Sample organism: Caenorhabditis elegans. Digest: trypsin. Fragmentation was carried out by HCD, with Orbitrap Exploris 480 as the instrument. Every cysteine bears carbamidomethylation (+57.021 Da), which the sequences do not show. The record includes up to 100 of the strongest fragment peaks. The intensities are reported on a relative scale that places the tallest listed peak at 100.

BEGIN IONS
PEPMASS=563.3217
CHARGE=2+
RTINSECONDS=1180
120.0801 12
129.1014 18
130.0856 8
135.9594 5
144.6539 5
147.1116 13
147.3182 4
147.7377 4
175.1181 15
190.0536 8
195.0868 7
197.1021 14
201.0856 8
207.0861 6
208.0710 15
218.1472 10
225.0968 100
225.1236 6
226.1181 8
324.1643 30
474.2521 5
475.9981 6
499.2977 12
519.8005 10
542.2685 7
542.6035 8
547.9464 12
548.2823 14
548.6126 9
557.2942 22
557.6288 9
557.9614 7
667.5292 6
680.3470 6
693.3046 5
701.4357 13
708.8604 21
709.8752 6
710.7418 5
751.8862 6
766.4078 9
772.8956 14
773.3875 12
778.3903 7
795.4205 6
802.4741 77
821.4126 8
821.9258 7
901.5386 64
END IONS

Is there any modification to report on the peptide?
No, none.

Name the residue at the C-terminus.
Arginine, symbol R.

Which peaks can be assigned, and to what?
225.0968	b(2)+
802.4741	y(7)+
901.5386	y(8)+
324.1643	b(3)+
175.1181	y(1)+
197.1021	a(2)+
519.8005	y(9)++
821.4126	b(8)-NH3+
207.0861	b(2)-H2O+

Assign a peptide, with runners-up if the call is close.
1. SHVTTAQLIR: almost certain

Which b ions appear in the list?
b2 and b3.

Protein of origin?
Protein lin-15B (lin-15B, Q27395), residues 798 to 807.

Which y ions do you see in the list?
y1, y7, y8 and y9.